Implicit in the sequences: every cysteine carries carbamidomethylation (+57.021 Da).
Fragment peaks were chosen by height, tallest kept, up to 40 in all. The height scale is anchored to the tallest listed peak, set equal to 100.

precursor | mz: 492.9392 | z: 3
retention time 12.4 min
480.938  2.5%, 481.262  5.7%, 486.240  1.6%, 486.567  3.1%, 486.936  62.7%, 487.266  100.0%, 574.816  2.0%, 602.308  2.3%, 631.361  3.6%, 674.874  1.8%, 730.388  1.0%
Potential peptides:
1) QSLSVHQRIHSGK (prob. 0.90)
Molecular formula: C62H105N23O19
Precursor error: +0.0 ppm
Explained intensity: 91%
Observed mass: 1475.796 Da
Order not shown by the fragments: S4-K13
Labelled peaks: 486.936 = prec-H2O+++, 487.266 = prec-NH3+++, 574.816 = y10++, 631.361 = y11++, 674.874 = y12++

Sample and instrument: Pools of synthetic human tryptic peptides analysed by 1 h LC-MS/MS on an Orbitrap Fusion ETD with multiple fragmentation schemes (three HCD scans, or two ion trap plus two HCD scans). Conditions of this sample: run type: standard. Peptides were fragmented with HCD. Origin: chemical peptide synthesis.